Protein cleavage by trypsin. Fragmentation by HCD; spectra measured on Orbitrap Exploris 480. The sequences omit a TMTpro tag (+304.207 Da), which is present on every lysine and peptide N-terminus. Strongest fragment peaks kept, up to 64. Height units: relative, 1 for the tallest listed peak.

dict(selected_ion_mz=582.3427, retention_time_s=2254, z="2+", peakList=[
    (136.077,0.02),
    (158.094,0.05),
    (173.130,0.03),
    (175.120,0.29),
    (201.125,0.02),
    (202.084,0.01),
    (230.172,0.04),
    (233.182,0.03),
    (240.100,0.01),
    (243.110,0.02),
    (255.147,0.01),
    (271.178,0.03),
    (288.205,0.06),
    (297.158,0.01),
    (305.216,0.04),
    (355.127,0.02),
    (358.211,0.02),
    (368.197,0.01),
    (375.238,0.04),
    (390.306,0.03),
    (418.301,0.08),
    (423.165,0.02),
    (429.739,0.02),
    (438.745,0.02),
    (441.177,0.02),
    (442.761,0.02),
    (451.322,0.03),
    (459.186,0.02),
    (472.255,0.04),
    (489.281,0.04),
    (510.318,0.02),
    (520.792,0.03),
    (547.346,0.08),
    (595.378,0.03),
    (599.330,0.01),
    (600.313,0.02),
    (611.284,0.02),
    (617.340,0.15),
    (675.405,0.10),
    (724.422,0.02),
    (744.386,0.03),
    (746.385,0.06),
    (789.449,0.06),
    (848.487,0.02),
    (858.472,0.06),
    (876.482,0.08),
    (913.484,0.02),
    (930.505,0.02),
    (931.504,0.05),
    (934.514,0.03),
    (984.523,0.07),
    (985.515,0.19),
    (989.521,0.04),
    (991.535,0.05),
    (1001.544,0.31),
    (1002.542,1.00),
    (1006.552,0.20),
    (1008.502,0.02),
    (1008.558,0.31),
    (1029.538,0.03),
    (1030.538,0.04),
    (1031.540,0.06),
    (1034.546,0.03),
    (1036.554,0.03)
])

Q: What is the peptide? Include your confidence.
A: LEQNSIR
ID confidence: almost certain

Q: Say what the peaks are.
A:
175.120  y1
288.205  y2
375.238  y3
489.281  y4
617.340  y5
746.385  y6
418.301  b1
547.346  b2
675.405  b3
789.449  b4
876.482  b5
158.094  y1-NH3
271.178  y2-NH3
358.211  y3-NH3
472.255  y4-NH3
599.330  y5-H2O
600.313  y5-NH3
858.472  b5-H2O
390.306  a1
848.487  a5
459.186  internal EQNS
305.216  tag ion

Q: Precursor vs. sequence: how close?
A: The theoretical m/z is 582.3388, which gives an error of +6.7 ppm.

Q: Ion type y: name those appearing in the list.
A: y1, y2, y3, y4, y5 and y6.